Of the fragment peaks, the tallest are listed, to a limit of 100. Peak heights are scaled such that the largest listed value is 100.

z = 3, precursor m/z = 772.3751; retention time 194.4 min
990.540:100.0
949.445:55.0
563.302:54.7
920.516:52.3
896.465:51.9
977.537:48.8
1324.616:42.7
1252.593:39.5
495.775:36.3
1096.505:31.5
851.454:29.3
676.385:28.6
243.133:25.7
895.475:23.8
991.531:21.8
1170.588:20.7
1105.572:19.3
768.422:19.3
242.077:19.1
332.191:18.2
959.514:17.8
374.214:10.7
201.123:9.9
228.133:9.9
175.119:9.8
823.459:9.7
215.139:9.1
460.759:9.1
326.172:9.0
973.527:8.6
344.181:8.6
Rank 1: IETLYTNDIDC[Carbamidomethyl]GPFISDTLK - tentative, 45%; else LETLYTNDIDC[Carbamidomethyl]GPFISDTLK - tentative, 45%
Fragment matches, assuming the first: 215.139 = a_2 | 243.133 = b_2 | 326.172 = b_3-H2O | 344.181 = b_3 | 460.759 = y_8++ | 563.302 = y_5 | 676.385 = y_6 | 823.459 = y_7 | 920.516 = y_8 | 959.514 = y_9-H2O | 977.537 = y_9 | 1252.593 = y_11

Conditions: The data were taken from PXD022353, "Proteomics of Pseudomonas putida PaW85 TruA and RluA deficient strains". Biological source: Pseudomonas putida KT2440. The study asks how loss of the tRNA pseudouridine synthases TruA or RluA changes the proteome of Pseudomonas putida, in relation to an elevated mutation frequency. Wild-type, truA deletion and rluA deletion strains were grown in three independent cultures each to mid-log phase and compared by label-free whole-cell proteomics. Recorded for this sample: strain: PaW85 (KT2440 isogenic); material: whole cells; genotype: truA deletion; medium: M9 glucose + casamino acids; time: mid-log phase. The digesting enzyme was trypsin. Data were collected on LTQ Orbitrap XL.